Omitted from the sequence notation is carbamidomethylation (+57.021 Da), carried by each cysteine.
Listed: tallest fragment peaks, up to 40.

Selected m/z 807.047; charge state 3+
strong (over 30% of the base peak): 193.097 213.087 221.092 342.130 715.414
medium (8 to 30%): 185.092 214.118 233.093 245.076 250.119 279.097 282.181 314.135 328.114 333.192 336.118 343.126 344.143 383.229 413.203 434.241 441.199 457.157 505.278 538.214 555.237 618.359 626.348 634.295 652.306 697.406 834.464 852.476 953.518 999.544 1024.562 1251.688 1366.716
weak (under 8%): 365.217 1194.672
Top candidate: GYDPDEVNYN[Deamidated]GGLATHPLATWK [strong]
Molecular formula: C109H155N27O36
Matched intensity: 86%
Cleavages seen: 13 of 21
From protein: Uncharacterized protein (LMXM_06_0270, E9AKQ5)
Position in protein: 32-53
Taxon: Leishmania mexicana
Neutral mass: 2418.119 Da
Order not shown by the fragments: G1-Y2, P4-Y9, G12-L13, W21-K22
Peak assignments:
- y6, 715.414
- a2, 193.097
- int(PDE), 342.130
- int(DP), 213.087
- b2, 221.092
- int(DP-CO), 185.092
- y2, 333.192
- y13, 1366.716
- int(DPD), 328.114
- y9, 1024.562
- y3, 434.241
- int(DPDE), 457.157
- int(PDEV), 441.199
- y8, 953.518
- y4, 505.278
- y7, 852.476
- int(DE), 245.076
- y12, 1251.688
- b3, 336.118
- int(YD), 279.097
- y7-H2O, 834.464
- int(PLA), 282.181
- y5, 618.359
- int(VN), 214.118
- int(PLAT), 383.229
- y6-H2O, 697.406
- y12²⁺, 626.348
- y11, 1194.672

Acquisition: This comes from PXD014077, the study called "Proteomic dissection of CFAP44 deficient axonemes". Species: Leishmania mexicana MHOM/GT/2001/U1103. Conditions of this sample: strain: MHOM/GT/2001/U1103 Cas9 T7; material: flagellar skeletons (axonemes) of promastigotes; genotype: parental (Cas9 T7); extract: detergent- and salt-insoluble flagellar skeleton fraction. The digest was prepared with trypsin. Acquisition: HCD on Q Exactive.